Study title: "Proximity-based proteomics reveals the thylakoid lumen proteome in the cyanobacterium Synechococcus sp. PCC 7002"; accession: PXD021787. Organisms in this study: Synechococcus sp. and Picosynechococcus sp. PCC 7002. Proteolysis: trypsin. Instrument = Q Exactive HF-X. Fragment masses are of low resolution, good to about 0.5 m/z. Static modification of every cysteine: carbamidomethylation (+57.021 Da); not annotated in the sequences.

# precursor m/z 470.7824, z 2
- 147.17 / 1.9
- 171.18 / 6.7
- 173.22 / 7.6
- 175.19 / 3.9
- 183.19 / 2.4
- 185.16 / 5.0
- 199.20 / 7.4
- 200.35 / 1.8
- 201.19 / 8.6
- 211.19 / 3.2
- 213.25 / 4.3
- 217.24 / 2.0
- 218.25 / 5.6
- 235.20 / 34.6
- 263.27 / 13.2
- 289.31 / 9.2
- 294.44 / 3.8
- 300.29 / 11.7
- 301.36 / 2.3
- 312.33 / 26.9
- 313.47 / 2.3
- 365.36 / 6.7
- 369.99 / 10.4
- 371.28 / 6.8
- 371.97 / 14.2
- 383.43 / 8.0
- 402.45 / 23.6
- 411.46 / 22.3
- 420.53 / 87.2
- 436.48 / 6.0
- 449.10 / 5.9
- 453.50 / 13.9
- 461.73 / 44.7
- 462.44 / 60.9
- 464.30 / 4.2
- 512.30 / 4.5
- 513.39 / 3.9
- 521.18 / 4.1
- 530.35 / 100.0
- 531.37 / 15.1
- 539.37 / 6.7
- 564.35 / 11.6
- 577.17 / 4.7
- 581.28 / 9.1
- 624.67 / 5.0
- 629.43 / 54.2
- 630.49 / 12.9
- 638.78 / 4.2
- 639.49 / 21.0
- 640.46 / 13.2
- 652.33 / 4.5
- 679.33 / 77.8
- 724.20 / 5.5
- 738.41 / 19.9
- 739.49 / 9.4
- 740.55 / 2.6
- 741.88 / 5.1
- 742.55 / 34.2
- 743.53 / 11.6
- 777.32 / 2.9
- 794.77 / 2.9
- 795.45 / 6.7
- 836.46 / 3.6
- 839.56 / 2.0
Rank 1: TPLVQLNR
ID confidence: 0.99
Mods: none | Calculated monoisotopic mass: 939.5502 Da | Share of listed intensity explained: 52% | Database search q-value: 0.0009 | Measured neutral mass: 939.550 Da | Residues whose order the peaks leave open: none
What each peak is: 171.18 -> a2, 175.19 -> y1, 199.20 -> b2, 289.31 -> y2, 294.44 -> b3-H2O, 312.33 -> b3, 371.97 -> y6++, 402.45 -> y3, 411.46 -> b4, 420.53 -> y7++, 461.73 -> parent-H2O++, 530.35 -> y4, 531.37 -> y4 isotope, 539.37 -> b5, 629.43 -> y5, 630.49 -> y5 isotope, 742.55 -> y6, 743.53 -> y6 isotope, 839.56 -> y7